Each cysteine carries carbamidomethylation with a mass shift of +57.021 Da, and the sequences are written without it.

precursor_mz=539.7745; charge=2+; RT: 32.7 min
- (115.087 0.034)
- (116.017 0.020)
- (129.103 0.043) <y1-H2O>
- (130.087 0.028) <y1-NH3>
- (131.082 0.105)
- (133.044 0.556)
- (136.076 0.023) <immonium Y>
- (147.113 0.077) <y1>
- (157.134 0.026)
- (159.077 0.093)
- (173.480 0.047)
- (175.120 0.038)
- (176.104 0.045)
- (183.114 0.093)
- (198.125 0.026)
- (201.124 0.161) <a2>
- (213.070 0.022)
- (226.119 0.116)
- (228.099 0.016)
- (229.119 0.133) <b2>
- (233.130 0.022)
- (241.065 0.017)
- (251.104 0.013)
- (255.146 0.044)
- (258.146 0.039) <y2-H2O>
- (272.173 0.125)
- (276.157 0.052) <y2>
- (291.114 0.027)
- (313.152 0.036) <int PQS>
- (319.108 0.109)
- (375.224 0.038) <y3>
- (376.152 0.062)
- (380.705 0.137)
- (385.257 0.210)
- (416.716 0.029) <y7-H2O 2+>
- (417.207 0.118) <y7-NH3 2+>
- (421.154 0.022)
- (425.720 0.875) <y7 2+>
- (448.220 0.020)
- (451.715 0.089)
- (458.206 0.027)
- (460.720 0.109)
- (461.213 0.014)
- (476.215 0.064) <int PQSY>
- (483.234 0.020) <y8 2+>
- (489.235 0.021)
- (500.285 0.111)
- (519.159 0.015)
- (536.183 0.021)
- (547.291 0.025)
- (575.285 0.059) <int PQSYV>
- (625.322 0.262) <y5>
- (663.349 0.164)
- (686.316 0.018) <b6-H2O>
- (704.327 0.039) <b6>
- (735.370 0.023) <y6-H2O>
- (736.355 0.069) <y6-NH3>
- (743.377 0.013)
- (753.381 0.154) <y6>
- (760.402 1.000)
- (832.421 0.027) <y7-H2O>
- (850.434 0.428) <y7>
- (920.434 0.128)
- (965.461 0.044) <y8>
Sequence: LDPQSYVEK
Probability: 99%
Mass error: +0.2 ppm; Protein: Fructose-1,6-bisphosphatase (glpX, Q72BU5)
Likely co-fragmented peptide: SACPYDIPR/2 at m/z 539.75, with b2 159.077, y1 175.120, y2 272.173, b3 319.108, y3 385.257, y4 500.285, y5 663.349, y6 760.402, y7 920.434

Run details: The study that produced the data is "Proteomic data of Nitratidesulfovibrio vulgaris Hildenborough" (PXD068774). Source organism: Nitratidesulfovibrio vulgaris str. Hildenborough. The study examines how the sulfonamide antibiotic sulfamethoxazole (SMX) affects the physiology and proteome of the sulfate-reducing bacterium Nitratidesulfovibrio vulgaris Hildenborough, which transforms SMX anaerobically. Triplicate cultures grown on hydrogen plus acetate with sulfate, with or without 100 µM SMX, and SMX cultures grown with lactate and sulfate were harvested in stationary phase for label-free shotgun proteomics. Sample details: strain: Hildenborough DSM 644; material: whole cell pellet; treatment: no sulfamethoxazole; dose: 0 µM; medium: hydrogen, acetate, sulfate; time: day 31, late stationary phase; extract: tryptic digest of crude extract. The proteins were cleaved with trypsin. Note that the data were acquired on Orbitrap Fusion with HCD fragmentation.